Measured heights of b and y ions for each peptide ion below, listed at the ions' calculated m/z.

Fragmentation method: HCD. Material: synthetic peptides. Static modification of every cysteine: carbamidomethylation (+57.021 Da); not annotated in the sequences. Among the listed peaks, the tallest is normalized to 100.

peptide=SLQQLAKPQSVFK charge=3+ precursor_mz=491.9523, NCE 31
147.113 : 77 <y1>
197.128 : 11 <y3^2+>
201.123 : 59 <b2>
294.181 : 36 <y2>
329.182 : 12 <b3>
417.248 : 28 <y7^2+>
452.766 : 26 <y8^2+>
480.282 : 9 <y4>
509.308 : 37 <y9^2+>
570.325 : 4 <b5>
573.338 : 32 <y10^2+>
637.367 : 39 <y11^2+>
641.362 : 6 <b6>
693.909 : 4 <y12^2+>
705.393 : 100 <y6>
833.488 : 12 <y7>
904.525 : 15 <y8>
1017.609 : 10 <y9>

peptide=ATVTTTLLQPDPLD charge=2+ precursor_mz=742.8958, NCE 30
134.045 : 2 <y1>
173.092 : 5 <b2>
247.129 : 8 <y2>
272.160 : 2 <b3>
344.182 : 100 <y3>
373.208 : 8 <b4>
459.209 : 10 <y4>
474.256 : 3 <b5>
556.261 : 78 <y5>
575.304 : 4 <b6>
684.320 : 16 <y6>
688.388 : 7 <b7>
797.404 : 2 <y7>
801.472 : 6 <b8>
910.488 : 3 <y8>
929.530 : 7 <b9>
1011.536 : 2 <y9>

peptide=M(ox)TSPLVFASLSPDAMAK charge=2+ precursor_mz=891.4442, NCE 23
147.113 : 29 <y1>
249.090 : 73 <b2>
546.259 : 20 <b5>
632.307 : 28 <y6>
645.328 : 55 <b6>
719.339 : 31 <y7>
723.887 : 40 <y14^2+>
767.403 : 37 <y15^2+>
792.396 : 39 <b7>
832.423 : 29 <y8>
863.433 : 99 <b8>
919.455 : 44 <y9>
990.492 : 73 <y10>
1063.549 : 30 <b10>
1137.561 : 100 <y11>
1236.629 : 47 <y12>
1446.766 : 46 <y14>

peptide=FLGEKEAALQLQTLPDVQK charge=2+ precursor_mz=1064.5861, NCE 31
147.113 : 17 <y1>
261.160 : 14 <b2>
275.171 : 16 <y2>
374.240 : 13 <y3>
586.320 : 100 <y5>
699.404 : 13 <y6>
704.361 : 22 <b6>
800.451 : 13 <y7>
841.478 : 8 <y15^2+>
846.436 : 21 <b8>
959.520 : 22 <b9>
1041.594 : 10 <y9>
1087.578 : 17 <b10>
1169.652 : 13 <y10>
1200.662 : 14 <b11>
1282.737 : 11 <y11>
1353.774 : 14 <y12>
1424.811 : 13 <y13>
1553.853 : 14 <y14>

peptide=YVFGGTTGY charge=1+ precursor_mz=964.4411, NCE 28
182.081 : 12 <y1>
239.103 : 16 <y2>
263.139 : 69 <b2>
340.150 : 59 <y3>
410.207 : 18 <b3>
441.198 : 23 <y4>
467.229 : 16 <b4>
498.219 : 23 <y5>
524.250 : 22 <b5>
555.241 : 39 <y6>
625.298 : 25 <b6>
702.309 : 100 <y7>
726.346 : 10 <b7>
783.367 : 11 <b8>
801.378 : 5 <y8>

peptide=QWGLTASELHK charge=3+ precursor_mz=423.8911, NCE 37
147.113 : 22 <y1>
284.172 : 100 <y2>
307.169 : 10 <y5^2+>
315.145 : 15 <b2>
342.687 : 5 <y6^2+>
372.167 : 28 <b3>
393.211 : 7 <y7^2+>
397.256 : 40 <y3>
526.298 : 21 <y4>
586.298 : 2 <b5>
613.330 : 89 <y5>
657.336 : 5 <b6>
684.367 : 45 <y6>
785.415 : 34 <y7>
898.499 : 1 <y8>
955.521 : 2 <y9>

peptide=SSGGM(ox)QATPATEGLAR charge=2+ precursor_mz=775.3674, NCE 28
175.119 : 9 <y1>
246.156 : 6 <y2>
416.262 : 6 <y4>
436.150 : 8 <b5>
545.304 : 5 <y5>
564.208 : 7 <b6>
635.245 : 9 <b7>
688.335 : 3 <y14^2+>
736.293 : 11 <b8>
814.442 : 100 <y8>
904.383 : 4 <b10>
915.489 : 45 <y9>
986.527 : 26 <y10>
1114.585 : 15 <y11>

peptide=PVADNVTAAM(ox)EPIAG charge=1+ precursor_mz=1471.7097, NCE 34
197.128 : 32 <b2>
268.166 : 41 <b3>
357.213 : 50 <y4>
383.193 : 100 <b4>
486.256 : 5 <y5>
497.235 : 84 <b5>
596.304 : 89 <b6>
697.352 : 30 <b7>
768.389 : 28 <b8>
839.426 : 28 <b9>
986.461 : 11 <b10>
1115.504 : 10 <b11>

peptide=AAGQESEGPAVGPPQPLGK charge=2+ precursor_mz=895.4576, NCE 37
143.081 : 18 <b2>
147.113 : 4 <y1>
200.103 : 5 <b3>
204.134 : 29 <y2>
317.218 : 9 <y3>
328.162 : 8 <b4>
414.271 : 100 <y4>
457.204 : 8 <b5>
542.330 : 1 <y5>
544.236 : 2 <b6>
639.382 : 14 <y6>
673.279 : 2 <b7>
730.300 : 3 <b8>
736.435 : 61 <y7>
793.457 : 57 <y8>
827.353 : 1 <b9>
892.525 : 9 <y9>
898.390 : 3 <b10>
963.562 : 3 <y10>
997.458 : 1 <b11>
1054.480 : 1 <b12>
1060.615 : 13 <y11>
1117.636 : 16 <y12>
1246.679 : 3 <y13>
1333.711 : 5 <y14>
1462.754 : 2 <y15>

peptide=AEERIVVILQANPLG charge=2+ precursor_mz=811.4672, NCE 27
189.123 : 5 <y2>
286.176 : 100 <y3>
400.219 : 14 <y4>
455.771 : 7 <b8^2+>
512.313 : 11 <b9^2+>
576.343 : 8 <b10^2+>
599.315 : 8 <y6>
611.861 : 17 <b11^2+>
668.883 : 8 <b12^2+>
698.383 : 16 <b6>
712.399 : 10 <y7>
717.409 : 16 <b13^2+>
797.452 : 23 <b7>
910.536 : 36 <b8>
1023.620 : 32 <y10>
1151.678 : 18 <b10>
1222.715 : 23 <b11>
1336.758 : 83 <b12>